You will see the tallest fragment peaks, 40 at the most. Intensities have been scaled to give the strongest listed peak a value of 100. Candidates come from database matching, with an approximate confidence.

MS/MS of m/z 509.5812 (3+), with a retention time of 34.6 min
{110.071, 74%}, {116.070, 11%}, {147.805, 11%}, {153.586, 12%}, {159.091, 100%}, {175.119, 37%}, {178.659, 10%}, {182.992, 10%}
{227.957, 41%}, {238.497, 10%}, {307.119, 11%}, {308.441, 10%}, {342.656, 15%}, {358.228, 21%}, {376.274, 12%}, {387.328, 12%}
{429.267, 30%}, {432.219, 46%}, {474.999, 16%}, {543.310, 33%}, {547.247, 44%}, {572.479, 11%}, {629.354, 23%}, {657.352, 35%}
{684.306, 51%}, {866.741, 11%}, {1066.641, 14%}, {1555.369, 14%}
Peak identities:
110.071  imm H
159.091  imm W
175.119  y1
342.656  y5^2
358.228  b1
429.267  b2
432.219  y3
543.310  b3
547.247  y4
629.354  a4
657.352  b4
684.306  y5
Assignment: (+229.16)-QANNWHDQER
Assignment confidence: 99%
PTMs: a TMT 6/10/11-plex tag on the N-terminus
Formula: C61[13C]4H96N21[15N]O21
Theoretical neutral mass: 1525.7225 Da
Intensity explained: 70%
Bonds covered: 8 of 9
Precursor neutral mass: 1525.722 Da

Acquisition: The sample comes from Drosophila melanogaster. Recorded for this sample: material: embryos; time: 18-24 h after egg laying; extract: anti-HA immunoprecipitation; mixed conditions: BRWD3-HA IP and Oregon-R control IP, 3 replicates each. Protease for the digest: trypsin. Fragmentation by HCD; spectra measured on Orbitrap Fusion.